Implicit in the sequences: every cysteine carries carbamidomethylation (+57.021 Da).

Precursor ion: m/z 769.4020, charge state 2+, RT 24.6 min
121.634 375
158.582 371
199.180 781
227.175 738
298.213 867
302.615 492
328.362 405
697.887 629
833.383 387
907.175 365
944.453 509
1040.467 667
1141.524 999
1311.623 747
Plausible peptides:
1) IIAVTGEDAHEVQR (90%)
Chemical formula: C65H108N20O23
Error: -0.1 ppm
Explained intensity: 58%
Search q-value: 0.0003
Measured neutral mass: 1536.789 Da
Residues the ladder does not order: G6-R14
Ions assigned: a2+ at 199.180, b2+ at 227.175, b3+ at 298.213, y9+ at 1040.467, y10+ at 1141.524, y12+ at 1311.623

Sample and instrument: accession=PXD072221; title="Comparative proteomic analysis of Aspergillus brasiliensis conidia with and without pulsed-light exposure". The sample originates from Aspergillus brasiliensis CBS 101740. Recorded for this sample: strain: CBS 101740; material: conidia; treatment: pulsed light; dose: 1.24 J/cm2. The digestion used trypsin. Instrument used: Q Exactive HF.